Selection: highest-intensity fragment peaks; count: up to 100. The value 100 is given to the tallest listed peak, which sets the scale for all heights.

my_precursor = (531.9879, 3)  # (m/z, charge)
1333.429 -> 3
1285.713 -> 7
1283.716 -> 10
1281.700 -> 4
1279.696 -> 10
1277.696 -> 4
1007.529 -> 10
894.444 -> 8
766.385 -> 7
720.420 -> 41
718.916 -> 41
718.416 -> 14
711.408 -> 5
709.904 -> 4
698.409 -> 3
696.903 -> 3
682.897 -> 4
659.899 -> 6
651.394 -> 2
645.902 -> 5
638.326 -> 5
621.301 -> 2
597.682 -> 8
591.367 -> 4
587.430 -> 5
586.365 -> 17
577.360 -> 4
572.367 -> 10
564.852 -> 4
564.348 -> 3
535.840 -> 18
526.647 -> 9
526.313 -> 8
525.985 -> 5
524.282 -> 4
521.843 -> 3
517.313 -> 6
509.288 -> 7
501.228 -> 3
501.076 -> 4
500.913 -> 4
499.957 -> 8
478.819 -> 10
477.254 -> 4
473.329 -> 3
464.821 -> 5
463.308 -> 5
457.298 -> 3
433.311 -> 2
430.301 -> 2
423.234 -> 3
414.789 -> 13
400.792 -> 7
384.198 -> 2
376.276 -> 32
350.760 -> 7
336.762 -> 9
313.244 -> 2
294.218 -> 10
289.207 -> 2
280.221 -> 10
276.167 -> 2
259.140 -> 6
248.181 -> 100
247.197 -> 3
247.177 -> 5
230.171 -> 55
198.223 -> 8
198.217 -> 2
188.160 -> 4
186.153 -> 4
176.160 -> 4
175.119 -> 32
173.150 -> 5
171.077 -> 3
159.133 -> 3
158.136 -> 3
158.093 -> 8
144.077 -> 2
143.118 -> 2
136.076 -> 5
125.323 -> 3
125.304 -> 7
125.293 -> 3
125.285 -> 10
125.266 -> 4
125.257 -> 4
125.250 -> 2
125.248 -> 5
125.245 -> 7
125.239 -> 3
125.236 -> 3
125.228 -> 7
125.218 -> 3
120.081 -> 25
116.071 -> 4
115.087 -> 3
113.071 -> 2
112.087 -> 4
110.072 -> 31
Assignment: [TMT6plex]-K[TMT6plex]IQQNTFTR (99%)
Mods: a TMT 6/10/11-plex tag on the N-terminus and a TMT 6/10/11-plex tag on K1
Chemical formula: C65[13C]8H122N18[15N]2O19
Monoisotopic mass: 1592.9404 Da
Cleavages seen: 8 of 8
Neutral mass: 1592.942 Da
Order taken from the database: none
Explained peaks: 112.087 = imm R-NH3, 120.081 = imm F, 158.093 = y1-NH3+, 175.119 = y1+, 230.171 = whole tag, 259.140 = y2-NH3+, 276.167 = y2+, 294.218 = b1++, 350.760 = b2++, 414.789 = b3++, 423.234 = y3+, 478.819 = b4++, 524.282 = y4+, 525.985 = p-H2O+++, 526.313 = p-NH3+++, 526.647 = p-NH3+++ iso1, 535.840 = b5++, 577.360 = b6-H2O++, 586.365 = b6++, 587.430 = b1+, 621.301 = y5-NH3+, 638.326 = y5+, 659.899 = b7++, 766.385 = y6+, 894.444 = y7+, 1007.529 = y8+

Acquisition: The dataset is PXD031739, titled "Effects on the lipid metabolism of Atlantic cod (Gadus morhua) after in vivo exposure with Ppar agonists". Organism(s): Gadus morhua. Sample details: material: liver. The enzyme used for digestion was trypsin. Setup: Q Exactive, HCD.